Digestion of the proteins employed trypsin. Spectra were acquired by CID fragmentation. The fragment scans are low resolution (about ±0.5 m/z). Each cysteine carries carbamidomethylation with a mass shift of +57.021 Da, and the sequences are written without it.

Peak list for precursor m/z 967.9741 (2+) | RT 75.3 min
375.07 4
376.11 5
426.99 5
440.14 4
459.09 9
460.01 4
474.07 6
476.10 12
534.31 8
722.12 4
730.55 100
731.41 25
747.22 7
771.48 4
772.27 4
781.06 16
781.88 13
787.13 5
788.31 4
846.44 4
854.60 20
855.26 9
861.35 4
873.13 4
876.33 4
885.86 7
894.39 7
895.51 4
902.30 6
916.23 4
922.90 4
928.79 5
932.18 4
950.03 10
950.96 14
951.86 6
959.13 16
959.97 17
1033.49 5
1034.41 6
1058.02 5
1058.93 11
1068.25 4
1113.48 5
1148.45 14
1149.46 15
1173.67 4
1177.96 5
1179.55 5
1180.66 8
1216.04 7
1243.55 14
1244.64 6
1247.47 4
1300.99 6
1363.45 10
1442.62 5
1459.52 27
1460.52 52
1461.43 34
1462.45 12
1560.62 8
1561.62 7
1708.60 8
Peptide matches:
1. QVFTPN[Deamidated]VDATNSWLWR (prob. 95%)
Modifications: deamidation on N6
Molecular formula: C89H127N23O26
Calculated monoisotopic mass: 1933.9323 Da
Share of listed intensity explained: 40%
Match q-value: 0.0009
Observed mass: 1933.934 Da
Order taken from the database: Q1-V2, P5-V7, A9-T10, S12-W13, L14-R16
Peak assignments: y(3) 474.07, y(5) 747.22, y(6) 861.35, y(8) 1033.49, y(9) 1148.45, y(12) 1459.52, y(12)++ 730.55, y(13) 1560.62, y(13)++ 781.06, y(14)++ 854.60, b(3) 375.07, b(4) 476.10, b(7) 787.13, b(8) 902.30, y(12)-NH3 1442.62, b(4)-NH3 459.09, prec-H2O++ 959.13, y(13) isotope 1561.62